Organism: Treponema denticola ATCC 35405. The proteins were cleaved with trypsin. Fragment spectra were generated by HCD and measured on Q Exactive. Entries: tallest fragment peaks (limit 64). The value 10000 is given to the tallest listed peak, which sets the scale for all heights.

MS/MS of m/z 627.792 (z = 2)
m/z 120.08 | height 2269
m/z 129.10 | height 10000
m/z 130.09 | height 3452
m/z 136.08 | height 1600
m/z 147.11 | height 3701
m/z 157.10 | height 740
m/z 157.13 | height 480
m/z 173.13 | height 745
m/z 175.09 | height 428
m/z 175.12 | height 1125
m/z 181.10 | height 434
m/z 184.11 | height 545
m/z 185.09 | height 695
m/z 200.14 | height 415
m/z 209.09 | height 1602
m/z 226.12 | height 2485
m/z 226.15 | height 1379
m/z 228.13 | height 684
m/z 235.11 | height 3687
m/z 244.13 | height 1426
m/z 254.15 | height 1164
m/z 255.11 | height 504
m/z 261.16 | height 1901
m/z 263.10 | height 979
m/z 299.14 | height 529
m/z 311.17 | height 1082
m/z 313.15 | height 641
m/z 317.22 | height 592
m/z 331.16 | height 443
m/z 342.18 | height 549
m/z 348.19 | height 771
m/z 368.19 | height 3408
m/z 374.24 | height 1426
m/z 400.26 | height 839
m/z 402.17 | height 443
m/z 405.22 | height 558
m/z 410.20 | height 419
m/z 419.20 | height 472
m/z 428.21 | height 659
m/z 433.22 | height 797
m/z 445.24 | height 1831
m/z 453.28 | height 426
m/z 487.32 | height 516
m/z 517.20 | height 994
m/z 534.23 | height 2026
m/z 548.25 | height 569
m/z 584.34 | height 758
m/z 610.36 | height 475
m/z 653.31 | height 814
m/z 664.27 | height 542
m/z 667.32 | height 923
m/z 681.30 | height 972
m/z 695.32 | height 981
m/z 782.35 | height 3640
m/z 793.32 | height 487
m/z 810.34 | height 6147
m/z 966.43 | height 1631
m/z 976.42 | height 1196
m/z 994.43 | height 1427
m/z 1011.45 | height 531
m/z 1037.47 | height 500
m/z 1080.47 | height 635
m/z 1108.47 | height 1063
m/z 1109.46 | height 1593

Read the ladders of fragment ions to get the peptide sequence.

The 2+ precursor at m/z 627.792 corresponds to a neutral mass of 1253.569 Da.

y ions in order from the C-terminus, measured from water plus a proton (19.018):
y1 147.11: +128.09 = K
y2 261.16: +114.05 = N
y3 348.19: +87.03 = S
y4 445.24: +97.05 = P
Remainder from the last y ion to MH+: 809.34 = an unresolved gap

The b-ion series, read from the N-terminus, with a start of 1.007 (one proton):
b2 263.10: +262.09 = maybe D + F, or M + M; order not shown
b4 534.23: +271.13 = maybe D + R; order not shown
b5 681.30: +147.07 = F
b6 810.34: +129.04 = E
b8 994.43: +184.09 = maybe P + S; order not shown
b9 1108.47: +114.04 = N
Last b -> MH+ - H2O (whole peptide): 128.10 = K

Reading, N- to C-terminus: (262.09 Da)(271.13 Da)FEPSNK (unresolved stretches are given as masses).

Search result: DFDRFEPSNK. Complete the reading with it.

262.09: DF, 262.095 by calculation
271.13: DR, 271.128 by calculation
Whole peptide: calculated 1253.568 Da, measured 1253.569.

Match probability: 0.98
Matched peaks: 120.08 F immonium, 129.10 y1-H2O, 130.09 y1-NH3, 147.11 y1, 157.10 internal PS-CO, 185.09 internal PS, 235.11 a2, 244.13 y2-NH3, 261.16 y2, 263.10 b2, 299.14 internal PSN, 331.16 y3-NH3, 348.19 y3, 419.20 internal FDR, 428.21 y4-NH3, 433.22 internal RFE, 445.24 y4, 517.20 b4-NH3, 534.23 b4, 548.25 internal DRFE, 653.31 a5, 664.27 b5-NH3, 681.30 b5, 782.35 a6, 793.32 b6-NH3, 810.34 b6, 966.43 a8, 976.42 b8-H2O, 994.43 b8, 1080.47 a9, 1108.47 b9